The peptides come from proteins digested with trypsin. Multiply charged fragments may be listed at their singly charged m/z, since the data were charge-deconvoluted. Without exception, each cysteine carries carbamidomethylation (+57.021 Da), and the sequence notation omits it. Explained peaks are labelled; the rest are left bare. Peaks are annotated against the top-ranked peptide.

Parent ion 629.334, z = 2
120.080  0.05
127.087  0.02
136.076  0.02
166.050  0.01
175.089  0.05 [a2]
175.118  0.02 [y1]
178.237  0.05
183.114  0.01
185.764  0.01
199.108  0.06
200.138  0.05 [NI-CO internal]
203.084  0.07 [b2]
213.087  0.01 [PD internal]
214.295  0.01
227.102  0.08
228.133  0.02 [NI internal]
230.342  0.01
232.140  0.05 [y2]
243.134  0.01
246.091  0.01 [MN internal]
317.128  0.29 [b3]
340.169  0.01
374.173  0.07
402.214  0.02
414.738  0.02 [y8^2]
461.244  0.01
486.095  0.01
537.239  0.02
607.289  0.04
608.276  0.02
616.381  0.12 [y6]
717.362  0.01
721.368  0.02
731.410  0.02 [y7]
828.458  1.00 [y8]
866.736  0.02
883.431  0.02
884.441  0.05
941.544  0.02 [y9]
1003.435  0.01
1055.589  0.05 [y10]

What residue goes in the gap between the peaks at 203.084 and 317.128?
Spacing 114.044 -> asparagine (N), residue mass 114.043.

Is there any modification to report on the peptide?
No, none.

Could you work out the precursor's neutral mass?
1256.653 Da, found by subtracting 1.00728 from the m/z and multiplying the difference by 2.

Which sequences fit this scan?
{"AMNIPDLTIGGR": 0.99}

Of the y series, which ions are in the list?
y1, y2, y6, y7, y8, y9 and y10.

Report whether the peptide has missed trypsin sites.
None present.

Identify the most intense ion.
m/z 828.458: y8, the last 8 residues (PDLTIGGR), charge 1+.

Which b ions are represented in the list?
b2 and b3.